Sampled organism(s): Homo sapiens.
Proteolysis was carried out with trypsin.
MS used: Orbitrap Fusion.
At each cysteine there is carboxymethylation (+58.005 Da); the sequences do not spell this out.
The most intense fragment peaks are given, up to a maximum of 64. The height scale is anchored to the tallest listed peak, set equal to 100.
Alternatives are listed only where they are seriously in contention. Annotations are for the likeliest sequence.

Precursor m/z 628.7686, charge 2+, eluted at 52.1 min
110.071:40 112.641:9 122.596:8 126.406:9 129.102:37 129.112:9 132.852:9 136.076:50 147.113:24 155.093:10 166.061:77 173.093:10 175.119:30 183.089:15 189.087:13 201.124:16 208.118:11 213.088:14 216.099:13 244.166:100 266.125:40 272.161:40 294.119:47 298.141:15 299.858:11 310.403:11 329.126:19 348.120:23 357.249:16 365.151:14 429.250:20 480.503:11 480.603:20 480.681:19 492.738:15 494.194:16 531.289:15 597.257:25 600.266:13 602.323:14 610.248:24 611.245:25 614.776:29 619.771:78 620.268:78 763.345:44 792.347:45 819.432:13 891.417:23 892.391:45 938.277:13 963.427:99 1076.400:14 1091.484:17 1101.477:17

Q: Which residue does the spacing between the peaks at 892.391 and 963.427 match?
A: The step is 71.036; alanine (A) has residue mass 71.037 and matches it.

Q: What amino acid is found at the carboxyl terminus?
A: Arginine, written R.

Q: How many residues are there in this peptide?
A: 10 residues.

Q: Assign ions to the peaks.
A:
175.119	y1
531.289	y4
602.323	y5
763.345	y6
892.391	y7
963.427	y8
1091.484	y9
166.061	b1
294.119	b2
365.151	b3
494.194	b4
266.125	a2
619.771	prec-H2O++
620.268	prec-NH3++
110.071	imm. H

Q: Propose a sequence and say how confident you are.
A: [Formyl]-HQAECALNER 0.90

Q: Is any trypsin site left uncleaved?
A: None were missed.

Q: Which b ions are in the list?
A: b1, b2, b3 and b4.